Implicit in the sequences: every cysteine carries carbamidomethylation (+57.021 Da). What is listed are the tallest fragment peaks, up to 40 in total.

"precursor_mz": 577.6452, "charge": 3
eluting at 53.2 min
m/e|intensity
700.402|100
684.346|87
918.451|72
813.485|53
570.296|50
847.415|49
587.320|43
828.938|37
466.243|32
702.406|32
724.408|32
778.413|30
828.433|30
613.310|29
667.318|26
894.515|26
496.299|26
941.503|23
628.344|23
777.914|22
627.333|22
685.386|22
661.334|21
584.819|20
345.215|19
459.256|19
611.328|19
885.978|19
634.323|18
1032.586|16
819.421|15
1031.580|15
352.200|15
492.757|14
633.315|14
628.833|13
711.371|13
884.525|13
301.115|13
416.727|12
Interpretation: TIHNFAYAILQNPTK, probability 0.99
Modifications: none | Monoisotopic mass: 1729.9152 Da | Matched intensity: 54% | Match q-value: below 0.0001 | Observed mass: 1729.914 Da | Residues whose order the peaks leave open: T1-H3, P13-K15
Fragment annotation:
ion	m/z
y3	345.215
b3	352.200
y4	459.256
b4	466.243
y5-NH3	570.296
y5	587.320
b5	613.310
b6-NH3	667.318
b6	684.346
y6	700.402
y7	813.485
a7	819.421
b7	847.415
y8	884.525
b8	918.451
Probable second peptide in the scan: NADIQLTGELSHHAVLDAIHR [z=4] - b3 301.115, y4 496.299, y5 611.328, y8 894.515, y9 1031.580

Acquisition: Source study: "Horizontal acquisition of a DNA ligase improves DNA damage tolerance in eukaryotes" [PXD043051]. The sample material stems from Adineta vaga. Conditions of this sample: material: whole animal soluble protein extract. Enzyme: trypsin. Which instrument? timsTOF Pro.